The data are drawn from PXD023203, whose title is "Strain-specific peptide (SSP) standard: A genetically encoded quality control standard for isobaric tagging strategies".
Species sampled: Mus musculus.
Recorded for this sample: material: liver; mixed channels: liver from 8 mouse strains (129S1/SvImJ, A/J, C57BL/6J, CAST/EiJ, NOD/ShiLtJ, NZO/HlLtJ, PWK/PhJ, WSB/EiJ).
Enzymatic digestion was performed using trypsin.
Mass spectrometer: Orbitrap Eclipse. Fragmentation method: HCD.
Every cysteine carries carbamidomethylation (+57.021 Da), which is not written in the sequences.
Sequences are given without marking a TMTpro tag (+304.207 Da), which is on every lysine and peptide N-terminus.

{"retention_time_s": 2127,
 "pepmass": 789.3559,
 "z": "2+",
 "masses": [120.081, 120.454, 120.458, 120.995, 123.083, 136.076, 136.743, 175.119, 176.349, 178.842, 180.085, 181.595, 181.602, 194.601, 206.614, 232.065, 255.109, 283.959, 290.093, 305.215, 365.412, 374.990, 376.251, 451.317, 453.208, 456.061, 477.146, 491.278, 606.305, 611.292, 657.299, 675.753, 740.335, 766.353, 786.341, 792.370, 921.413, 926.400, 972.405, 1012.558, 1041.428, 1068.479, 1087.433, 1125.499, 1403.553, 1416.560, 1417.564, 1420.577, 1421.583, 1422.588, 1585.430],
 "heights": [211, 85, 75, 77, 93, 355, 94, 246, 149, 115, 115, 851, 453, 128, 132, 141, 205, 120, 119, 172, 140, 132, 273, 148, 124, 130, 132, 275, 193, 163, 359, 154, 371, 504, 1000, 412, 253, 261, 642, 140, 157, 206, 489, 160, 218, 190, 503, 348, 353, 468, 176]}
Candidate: ADDADEFGYS(+27.99)R [90%]
Calculated mass: 1576.6966 Da; Matched intensity: 41%; Bonds covered: 8 of 10; Precursor neutral mass: 1576.697 Da; Order not fixed by the main ion series: A4-D5, Y9-S10
Annotated peaks:
| m/z | ion |
|---|---|
| 120.081 | immonium F |
| 136.076 | immonium Y |
| 175.119 | y1 |
| 305.215 | whole tag |
| 376.251 | b1 |
| 453.208 | y3 |
| 491.278 | b2 |
| 606.305 | b3 |
| 657.299 | y5 |
| 786.341 | y6 |
| 792.370 | b5 |
| 921.413 | b6 |
| 972.405 | y8 |
| 1068.479 | b7 |
| 1087.433 | y9 |
| 1125.499 | b8 |